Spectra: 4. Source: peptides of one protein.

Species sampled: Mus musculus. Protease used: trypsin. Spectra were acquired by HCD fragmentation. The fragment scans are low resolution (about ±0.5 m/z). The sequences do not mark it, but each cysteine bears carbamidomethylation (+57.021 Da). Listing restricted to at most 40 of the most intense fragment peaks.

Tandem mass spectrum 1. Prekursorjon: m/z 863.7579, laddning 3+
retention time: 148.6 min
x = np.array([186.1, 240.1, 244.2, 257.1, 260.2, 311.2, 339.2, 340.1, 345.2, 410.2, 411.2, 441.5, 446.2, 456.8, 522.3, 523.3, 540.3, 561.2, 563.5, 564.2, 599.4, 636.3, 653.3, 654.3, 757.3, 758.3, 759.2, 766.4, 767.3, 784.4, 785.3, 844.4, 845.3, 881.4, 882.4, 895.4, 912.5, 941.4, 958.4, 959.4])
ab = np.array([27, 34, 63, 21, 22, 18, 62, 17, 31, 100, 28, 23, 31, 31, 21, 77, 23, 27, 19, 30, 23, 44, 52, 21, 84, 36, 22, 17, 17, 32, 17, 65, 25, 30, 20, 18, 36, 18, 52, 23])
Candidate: QQVALLMQMTAEESANSPVDTTPK
Chance of being right: 99%
Labelled peaks: 757.3: y7; 844.4: y8; 244.2: y2; 958.4: y9; 653.3: b6; 636.3: b6-NH3; 912.5: b8; 758.3: y7 13C; 784.4: b7; 446.2: y4; 345.2: y3; 561.2: y5; 845.3: y8 13C; 959.4: y9 13C; 540.3: b5; 654.3: b6 13C; 522.3: b5-H2O; 257.1: b2; 895.4: b8-NH3; 941.4: y9-NH3; 767.3: b7-NH3; 785.3: b7 13C; 766.4: b7-H2O

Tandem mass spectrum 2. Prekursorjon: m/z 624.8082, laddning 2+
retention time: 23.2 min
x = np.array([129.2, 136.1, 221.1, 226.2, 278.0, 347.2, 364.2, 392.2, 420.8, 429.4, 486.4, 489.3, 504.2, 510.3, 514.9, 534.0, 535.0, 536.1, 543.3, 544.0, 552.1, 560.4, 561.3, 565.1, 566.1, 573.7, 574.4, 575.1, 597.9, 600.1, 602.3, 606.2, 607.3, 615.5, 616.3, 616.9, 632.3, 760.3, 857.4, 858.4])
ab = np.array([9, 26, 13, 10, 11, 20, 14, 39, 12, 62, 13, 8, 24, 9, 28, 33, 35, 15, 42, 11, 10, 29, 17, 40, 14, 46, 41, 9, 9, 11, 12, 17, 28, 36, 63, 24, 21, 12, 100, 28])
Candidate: YGGNPQQSNRK
Chance of being right: 99%
Labelled peaks: 857.4: y7; 429.4: y7(2+); 543.3: y10(2+); 392.2: b4; 615.5: prec-H2O(2+); 514.9: y9(2+); 858.4: y7 13C; 504.2: y4; 632.3: y5; 364.2: a4; 221.1: b2; 486.4: y8(2+); 760.3: y6; 278.0: b3; 129.2: y1-H2O; 489.3: b5

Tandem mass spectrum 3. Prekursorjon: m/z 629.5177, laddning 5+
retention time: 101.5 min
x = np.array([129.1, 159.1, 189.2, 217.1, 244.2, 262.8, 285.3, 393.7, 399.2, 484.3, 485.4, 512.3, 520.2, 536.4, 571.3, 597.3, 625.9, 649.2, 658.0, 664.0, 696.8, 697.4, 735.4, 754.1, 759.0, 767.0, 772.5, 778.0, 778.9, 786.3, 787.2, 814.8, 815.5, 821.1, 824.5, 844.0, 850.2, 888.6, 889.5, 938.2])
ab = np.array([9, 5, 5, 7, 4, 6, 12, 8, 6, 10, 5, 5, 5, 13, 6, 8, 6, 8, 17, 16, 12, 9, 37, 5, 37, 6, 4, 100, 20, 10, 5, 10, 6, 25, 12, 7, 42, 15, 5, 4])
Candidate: IKELISEGADVNVKDFAGWTALHEACNR
Chance of being right: 99%
Labelled peaks: 778.0: y21(3+); 850.2: y23(3+); 735.4: y19(3+); 759.0: y20(3+); 821.1: y22(3+); 658.0: y11(2+) or y17-H2O(3+); 664.0: y17(3+); 888.6: y15(2+); 536.4: y9(2+); 824.5: y14(2+); 696.8: y18(3+); 786.3: y6; 484.3: b4; 393.7: y6(2+); 649.2: y5; 597.3: b5; 767.0: y13(2+); 787.2: y6 13C; 520.2: y4; 159.1: immonium W; 938.2: y16(2+)

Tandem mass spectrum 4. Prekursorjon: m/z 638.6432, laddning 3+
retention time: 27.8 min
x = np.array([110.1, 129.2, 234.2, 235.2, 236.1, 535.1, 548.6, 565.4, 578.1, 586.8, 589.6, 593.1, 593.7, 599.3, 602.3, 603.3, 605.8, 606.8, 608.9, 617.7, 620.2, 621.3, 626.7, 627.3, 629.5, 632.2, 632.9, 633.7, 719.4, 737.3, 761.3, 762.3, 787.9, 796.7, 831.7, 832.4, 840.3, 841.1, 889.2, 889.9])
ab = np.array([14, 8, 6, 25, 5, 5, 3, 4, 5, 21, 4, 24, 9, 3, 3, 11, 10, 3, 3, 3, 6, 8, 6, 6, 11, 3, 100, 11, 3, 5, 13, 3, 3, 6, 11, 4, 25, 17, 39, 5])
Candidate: HPSQSTVCQKGTPNSASK
Chance of being right: 99%
Labelled peaks: 632.9: prec-H2O(3+); 889.2: y17(2+); 840.3: y16(2+); 235.2: b2; 593.1: y17(3+); 841.1: b16(2+); 110.1: immonium H; 761.3: y8; 603.3: y6; 831.7: y16-H2O(2+) or b16-H2O(2+); 605.8: b11(2+); 621.3: b6-NH3; 129.2: y1-H2O; 234.2: y2; 620.2: b6-H2O; 737.3: b7; 589.6: y11(2+); 719.4: b7-H2O; 787.9: y15-H2O(2+); 762.3: y8 13C

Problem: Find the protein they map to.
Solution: Ankyrin repeat domain-containing protein 11 (Ankrd11, E9Q4F7).